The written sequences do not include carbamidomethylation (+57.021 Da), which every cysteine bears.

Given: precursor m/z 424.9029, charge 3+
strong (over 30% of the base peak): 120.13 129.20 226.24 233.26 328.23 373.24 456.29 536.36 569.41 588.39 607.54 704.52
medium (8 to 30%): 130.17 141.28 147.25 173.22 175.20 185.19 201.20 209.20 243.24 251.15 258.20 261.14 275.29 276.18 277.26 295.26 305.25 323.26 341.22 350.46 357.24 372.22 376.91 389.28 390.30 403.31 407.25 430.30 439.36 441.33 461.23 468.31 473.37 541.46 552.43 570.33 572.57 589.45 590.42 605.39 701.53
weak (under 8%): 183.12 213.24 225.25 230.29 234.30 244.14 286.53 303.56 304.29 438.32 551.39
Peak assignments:
147.25 y1 +K
275.29 y2 +K
389.28 y3 +N
536.36 y4 +F
607.54 y5 +A
304.29 y5 2+
704.52 y6 +P
226.24 b2 +KP
341.22 b3 +D
456.29 b4 +D
569.41 b5 +L
129.20 y1-H2O
209.20 b2-NH3
323.26 b3-H2O
438.32 b4-H2O
551.39 b5-H2O
120.13 imm(F)
570.33 b5 isotope
Proposed peptide: KPDDLPAFNKK, probability 0.99
Modifications: none
Formula: C58H93N15O17
Cleavages seen: 9 of 10
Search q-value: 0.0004
Protein: Protease I (DR_1199, Q9RV31)
Residues the ladder does not order: K1-P2

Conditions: The digest was prepared with trypsin. Fragmentation by HCD. Fragment masses are of low resolution, good to about 0.5 m/z.